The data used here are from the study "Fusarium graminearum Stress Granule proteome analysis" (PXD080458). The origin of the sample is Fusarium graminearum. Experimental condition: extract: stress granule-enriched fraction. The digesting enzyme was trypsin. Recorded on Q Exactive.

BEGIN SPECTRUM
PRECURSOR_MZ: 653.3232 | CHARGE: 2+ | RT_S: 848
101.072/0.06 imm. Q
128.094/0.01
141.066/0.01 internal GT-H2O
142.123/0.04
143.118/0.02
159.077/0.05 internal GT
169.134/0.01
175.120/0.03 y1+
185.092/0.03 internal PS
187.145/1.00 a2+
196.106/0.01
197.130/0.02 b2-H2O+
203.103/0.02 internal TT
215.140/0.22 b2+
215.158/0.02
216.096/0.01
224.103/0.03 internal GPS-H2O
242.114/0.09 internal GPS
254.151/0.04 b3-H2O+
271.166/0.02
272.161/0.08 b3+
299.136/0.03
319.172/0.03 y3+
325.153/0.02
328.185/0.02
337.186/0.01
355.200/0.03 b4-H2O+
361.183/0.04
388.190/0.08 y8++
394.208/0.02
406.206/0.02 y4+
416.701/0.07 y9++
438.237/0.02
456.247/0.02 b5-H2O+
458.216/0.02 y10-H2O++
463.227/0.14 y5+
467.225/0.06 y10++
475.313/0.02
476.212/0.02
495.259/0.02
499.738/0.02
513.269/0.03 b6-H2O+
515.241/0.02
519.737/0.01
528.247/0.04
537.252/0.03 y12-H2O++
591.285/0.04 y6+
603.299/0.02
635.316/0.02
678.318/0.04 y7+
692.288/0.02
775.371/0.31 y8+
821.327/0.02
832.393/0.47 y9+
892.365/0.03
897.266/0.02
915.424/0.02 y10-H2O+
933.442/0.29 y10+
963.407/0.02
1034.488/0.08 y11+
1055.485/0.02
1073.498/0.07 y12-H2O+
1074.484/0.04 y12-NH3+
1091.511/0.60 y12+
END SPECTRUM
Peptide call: TIGTTGPSQGSGSR
Reliability: 0.99
Formula: C51H88N18O22 | Theoretical neutral mass: 1304.6321 Da | Explained intensity: 87% | Cleavages seen: 11 of 13 | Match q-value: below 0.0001 | Observed mass: 1304.632 Da | Order not shown by the fragments: T1-I2, G12-S13
Likely interfering peptide: LTEAAETDDGER, 2+, precursor 653.79. Ions: y3+ at 361.183; y4+ at 476.212; y6+ at 692.288; y7+ at 821.327; y8+ at 892.365; y9+ at 963.407